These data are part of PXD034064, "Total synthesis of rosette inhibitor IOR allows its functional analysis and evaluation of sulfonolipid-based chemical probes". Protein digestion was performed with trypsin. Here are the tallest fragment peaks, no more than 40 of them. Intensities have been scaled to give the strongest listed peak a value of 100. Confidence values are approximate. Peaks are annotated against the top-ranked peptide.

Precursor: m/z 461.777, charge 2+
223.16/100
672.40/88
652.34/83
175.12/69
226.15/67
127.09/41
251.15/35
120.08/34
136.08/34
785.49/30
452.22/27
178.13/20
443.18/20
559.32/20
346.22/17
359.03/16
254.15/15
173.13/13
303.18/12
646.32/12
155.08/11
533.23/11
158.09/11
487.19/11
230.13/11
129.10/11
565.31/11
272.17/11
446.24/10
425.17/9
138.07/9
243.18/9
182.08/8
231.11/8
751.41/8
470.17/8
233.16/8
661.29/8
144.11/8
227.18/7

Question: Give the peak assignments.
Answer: 158.09 y(1)-NH3+, 175.12 y(1)+, 223.16 a(2)+, 227.18 int(IL), 251.15 b(2)+, 346.22 b(3)-H2O+, 446.24 y(4)+, 559.32 y(5)+, 672.40 y(6)+, 785.49 y(7)+

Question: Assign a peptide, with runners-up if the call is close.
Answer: HILLAAER [99%]

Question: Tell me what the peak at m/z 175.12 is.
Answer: Identity of m/z 175.12: y(1)+ - the last residue (R), charge 1+.